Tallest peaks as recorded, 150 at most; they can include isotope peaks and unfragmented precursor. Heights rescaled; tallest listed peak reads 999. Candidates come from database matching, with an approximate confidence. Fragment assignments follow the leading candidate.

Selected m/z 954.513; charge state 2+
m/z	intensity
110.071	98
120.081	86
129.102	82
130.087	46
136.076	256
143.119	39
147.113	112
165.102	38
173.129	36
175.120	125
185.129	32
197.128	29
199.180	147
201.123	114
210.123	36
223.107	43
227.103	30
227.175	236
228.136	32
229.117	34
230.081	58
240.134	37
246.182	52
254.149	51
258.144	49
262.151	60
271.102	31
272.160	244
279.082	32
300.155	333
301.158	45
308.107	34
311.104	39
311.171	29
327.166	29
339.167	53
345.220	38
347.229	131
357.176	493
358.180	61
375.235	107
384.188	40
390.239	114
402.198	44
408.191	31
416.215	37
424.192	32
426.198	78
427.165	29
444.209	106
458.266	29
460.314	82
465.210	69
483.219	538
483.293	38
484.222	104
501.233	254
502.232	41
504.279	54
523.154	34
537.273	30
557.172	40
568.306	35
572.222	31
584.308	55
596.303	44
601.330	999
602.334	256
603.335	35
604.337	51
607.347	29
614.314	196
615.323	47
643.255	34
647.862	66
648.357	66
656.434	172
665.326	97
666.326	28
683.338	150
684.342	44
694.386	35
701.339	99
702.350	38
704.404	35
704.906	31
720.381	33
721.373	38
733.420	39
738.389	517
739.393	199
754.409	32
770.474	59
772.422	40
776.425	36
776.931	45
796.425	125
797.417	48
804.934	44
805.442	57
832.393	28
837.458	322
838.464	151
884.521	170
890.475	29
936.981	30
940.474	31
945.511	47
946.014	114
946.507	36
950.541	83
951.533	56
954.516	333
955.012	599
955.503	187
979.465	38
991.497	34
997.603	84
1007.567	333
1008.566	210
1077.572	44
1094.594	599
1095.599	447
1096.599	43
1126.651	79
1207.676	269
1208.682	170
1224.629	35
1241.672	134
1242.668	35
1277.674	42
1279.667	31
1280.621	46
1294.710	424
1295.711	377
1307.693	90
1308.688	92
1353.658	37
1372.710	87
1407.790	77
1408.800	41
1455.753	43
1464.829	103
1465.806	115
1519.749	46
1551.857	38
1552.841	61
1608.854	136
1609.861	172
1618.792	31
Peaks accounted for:
y1 175.12
y2 262.15
y3 375.24
y4 504.28
y5 601.33
y6 738.39
y7 837.46
y8 950.54
y9 1007.57
y10 1094.59
y11 1207.68
y11(2+) 604.34
y12 1294.71
y12(2+) 647.86
y13 1407.79
y13(2+) 704.40
y14 1464.83
y15 1551.86
y15(2+) 776.43
y16 1608.85
y16(2+) 804.93
b3 300.16
b4 357.18
b5 444.21
b6 501.23
b7 614.31
b8 701.34
b14 1307.69
y5-NH3 584.31
y6-H2O 720.38
y6-NH3 721.37
y10-NH3 1077.57
y12-NH3 1277.67
b4-H2O 339.17
b5-H2O 426.20
b6-H2O 483.22
b7-H2O 596.30
b8-H2O 683.34
b9-H2O 796.43
b11-H2O 940.47
a3 272.16
a5 416.22
prec-H2O(2+) 945.51
prec-NH3(2+) 946.01
prec(2+) 954.52
internal LS-CO 173.13
internal LS 201.12
internal PE 227.10
internal GIG 228.14
internal IGS-H2O 240.13
internal IGS 258.14
imm H 110.07
b3 isotope 301.16
b4 isotope 358.18
b6-H2O isotope 484.22
b6 isotope 502.23
y5 isotope 602.33
y5 2nd isotope 603.34
b7 isotope 615.32
b8-H2O isotope 684.34
y13(2+) isotope 704.91
y6 isotope 739.39
y15(2+) isotope 776.93
y16(2+) isotope 805.44
y7 isotope 838.46
prec(2+) isotope 955.01
y9 isotope 1008.57
y10 isotope 1095.60
y10 2nd isotope 1096.60
y11 isotope 1208.68
y12 isotope 1295.71
b14 isotope 1308.69
y13 isotope 1408.80
y16 isotope 1609.86
Likeliest peptide: [Formyl]-TGIGSGLSLSGIVHPELSR
Assignment confidence: moderate
Runners-up: T[Formyl]GIGSGLSLSGIVHPELSR - very weak
Positional isomers that this scan does not fully resolve.
Organism: Mus musculus | Precursor neutral mass: 1907.011 Da

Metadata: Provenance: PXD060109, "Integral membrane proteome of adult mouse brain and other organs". The sample derives from Mus musculus. Sample conditions: genotype: wild type; material: heart; extract: integral membrane fraction (carbonate-extracted); time: adult. Digested with trypsin.